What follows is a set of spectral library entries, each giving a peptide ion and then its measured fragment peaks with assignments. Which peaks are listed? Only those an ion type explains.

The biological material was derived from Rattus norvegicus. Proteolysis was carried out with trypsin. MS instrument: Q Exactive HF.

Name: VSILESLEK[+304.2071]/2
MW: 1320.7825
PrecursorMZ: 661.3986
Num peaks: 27
159.113 6 a2
169.097 5 b2-H2O
173.128 15 int(SI-CO)
187.108 21 b2
199.180 11 int(IL-CO)
201.123 24 int(SI)
215.139 12 int(LE-CO)
227.175 10 int(IL)
243.134 26 int(LE)
282.181 64 b3-H2O
296.197 6 int(SIL-H2O)
300.192 15 b3
305.214 17 intact tag
312.155 14 int(LES-H2O)
314.207 9 int(SIL)
330.166 11 int(LES)
413.276 5 b4
443.250 7 int(SILE)
451.320 100 y1
562.352 15 y2-H2O
580.362 81 y2
693.447 37 y3
762.467 6 y4-H2O
780.478 88 y4
891.509 17 y5-H2O
909.520 49 y5
1022.605 20 y6
Estimated confidence: 99%

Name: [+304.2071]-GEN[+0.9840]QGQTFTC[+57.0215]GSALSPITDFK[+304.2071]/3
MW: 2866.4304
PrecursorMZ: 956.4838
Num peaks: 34
120.081 16 imm. F
183.149 15 int(PI-CO)
211.144 6 int(PI)
262.086 5 int(TC[+57.0215])
305.214 5 intact tag
451.320 28 y1
491.278 13 b2
598.388 37 y2
606.305 26 b3
713.416 24 y3
734.365 38 b4
791.385 13 b5
814.463 55 y4
891.448 5 a6
919.444 44 b6
927.548 9 y5
1002.480 39 b7-H2O
1006.590 5 y6-H2O
1020.492 48 b7
1024.600 100 y6
1111.632 45 y7
1139.564 7 a8
1149.548 23 b8-H2O
1167.560 34 b8
1224.716 12 y8
1250.596 20 b9-H2O
1268.608 33 b9
1410.626 5 b10-H2O
1428.639 5 b10
1485.660 5 b11
1554.680 5 b12-H2O
1572.691 5 b12
1625.719 5 b13-H2O
1643.728 5 b13
Estimated confidence: 99%

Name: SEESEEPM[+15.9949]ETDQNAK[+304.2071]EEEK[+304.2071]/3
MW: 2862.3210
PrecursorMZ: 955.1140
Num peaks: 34
189.087 17 a2
199.071 10 b2-H2O
217.082 34 b2
241.082 6 int(EE-H2O)
245.095 9 int(PM[+15.9949])
259.092 9 int(EE)
328.114 17 b3-H2O
346.125 24 b3
374.138 7 int(EPM[+15.9949])
415.146 9 b4-H2O
433.157 6 b4
451.320 13 y1
544.188 10 b5-H2O
580.362 14 y2
590.213 7 int(PM[+15.9949]ETD)
709.405 12 y3
838.448 18 y4
1270.749 28 y5
1341.786 25 y6
1455.829 26 y7
1566.862 13 y8-NH3
1583.888 30 y8
1698.913 25 y9
1781.941 7 y10-H2O
1799.962 35 y10
1910.991 12 y11-H2O
1929.004 26 y11
2012.045 11 y12-CH4SO
2076.038 7 y12
2109.095 100 y13-CH4SO
2155.077 17 y13-H2O
2173.093 90 y13
2238.136 6 y14-CH4SO
2284.123 7 y14-H2O
Estimated confidence: 85%
Not ruled out: SEESEEP[+15.9949]METDQNAK[+304.2071]EEEK[+304.2071] (confidence 10%)